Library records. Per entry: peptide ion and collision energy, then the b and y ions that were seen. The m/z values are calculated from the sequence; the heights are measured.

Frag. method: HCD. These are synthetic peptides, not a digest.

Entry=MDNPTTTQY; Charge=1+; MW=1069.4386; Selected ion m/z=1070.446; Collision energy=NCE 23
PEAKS
310.140   50 y2
361.118   100 b3
411.187   50 y3
458.170   40 b4
512.235   90 y4
559.218   260 b5
613.283   30 y5
660.266   480 b6
710.336   1000 y6
761.313   540 b7
824.378   220 y7
889.372   850 b8
END

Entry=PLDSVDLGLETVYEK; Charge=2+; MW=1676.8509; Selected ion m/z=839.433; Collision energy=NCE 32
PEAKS
147.113   260 y1
211.144   500 b2
276.155   200 y2
326.171   1000 b3
413.203   430 b4
439.219   550 y3
512.271   40 b5
538.287   220 y4
627.298   400 b6
639.335   300 y5
740.383   70 b7
768.377   230 y6
797.404   110 b8
881.461   110 y7
910.488   40 b9
938.483   580 y8
1039.531   30 b10
1051.567   260 y9
1140.578   50 b11
1166.594   550 y10
1265.662   130 y11
1352.694   130 y12
1467.721   310 y13
1580.805   80 y14
END

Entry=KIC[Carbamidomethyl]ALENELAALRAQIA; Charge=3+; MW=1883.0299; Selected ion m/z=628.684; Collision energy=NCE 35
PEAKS
203.139   160 y2
242.186   40 b2
331.198   10 y3
358.194   20 b6 2+
402.217   70 b3
415.215   30 b7 2+
473.254   100 b4
479.737   200 b8 2+
536.279   30 b9 2+
558.336   210 y5
571.797   20 b10 2+
586.338   220 b5
671.420   290 y6
715.381   220 b6
741.917   60 y14 2+
742.457   670 y7
777.427   70 b14 2+
813.494   1000 y8
829.424   220 b7
841.456   280 b15 2+
897.998   20 b16 2+
926.578   170 y9
958.466   520 b8
1055.621   20 y10
1071.550   40 b9
1142.587   20 b10
1213.625   20 b11
END

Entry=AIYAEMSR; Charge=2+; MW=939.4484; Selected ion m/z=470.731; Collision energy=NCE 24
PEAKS
185.128   200 b2
262.151   20 y2
348.192   70 b3
378.671   210 y6 2+
393.191   60 y3
419.229   10 b4
435.213   20 y7 2+
522.234   240 y4
593.271   340 y5
756.334   1000 y6
END

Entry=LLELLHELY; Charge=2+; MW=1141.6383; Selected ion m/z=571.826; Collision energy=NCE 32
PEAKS
182.081   580 y1
227.175   1000 b2
295.165   70 y2
356.218   400 b3
360.226   20 b6 2+
424.208   20 y3
424.747   150 b7 2+
469.302   110 b4
561.267   810 y4
582.386   40 b5
674.351   260 y5
719.445   160 b6
787.435   290 y6
848.488   680 b7
916.477   980 y7
961.572   170 b8
1029.562   340 y8
END

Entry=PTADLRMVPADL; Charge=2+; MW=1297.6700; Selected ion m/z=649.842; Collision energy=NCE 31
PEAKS
132.102   120 y1
199.108   230 b2
247.129   220 y2
318.166   30 y3
327.682   20 b6 2+
385.172   100 b4
393.202   80 b7 2+
401.218   20 y7 2+
415.219   830 y4
442.737   230 b8 2+
491.263   140 b9 2+
514.287   30 y5
526.781   80 b10 2+
584.295   270 b11 2+
654.357   60 b6
785.397   140 b7
801.429   50 y7
884.466   1000 b8
914.513   190 y8
1029.540   100 y9
1052.556   170 b10
1100.577   280 y10
1167.583   150 b11
1201.625   270 y11
END

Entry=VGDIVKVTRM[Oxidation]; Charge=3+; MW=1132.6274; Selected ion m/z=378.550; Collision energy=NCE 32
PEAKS
157.097   136 b2
166.053   186 y1
272.124   186 b3
322.154   85 y2
325.686   203 y5 2+
385.208   169 b4
423.202   458 y3
431.763   34 y7 2+
489.276   34 y8 2+
517.787   254 y9 2+
522.270   1000 y4
612.372   68 b6
650.365   966 y5
749.434   424 y6
END

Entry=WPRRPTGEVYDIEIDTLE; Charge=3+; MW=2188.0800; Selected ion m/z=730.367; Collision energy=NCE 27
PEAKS
148.060   230 y1
261.145   200 y2
362.192   30 y3
477.219   20 y4
540.291   10 b9 2+
621.823   20 b10 2+
679.336   300 b11 2+
735.878   310 b12 2+
800.399   1000 b13 2+
856.941   270 b14 2+
914.455   520 b15 2+
964.979   430 b16 2+
1021.521   140 b17 2+
END

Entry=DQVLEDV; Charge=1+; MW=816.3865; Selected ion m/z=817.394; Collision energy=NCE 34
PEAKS
118.086   20 y1
233.113   60 y2
244.093   1000 b2
343.161   490 b3
362.156   20 y3
456.245   40 b4
475.240   10 y4
END

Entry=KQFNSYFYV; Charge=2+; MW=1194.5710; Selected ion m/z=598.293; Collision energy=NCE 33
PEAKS
118.086   460 y1
257.161   50 b2
281.150   1000 y2
303.156   20 b5 2+
384.687   20 b6 2+
404.229   80 b3
428.218   30 y3
518.272   60 b4
605.304   180 b5
768.367   400 b6
915.436   570 b7
1078.499   90 b8
END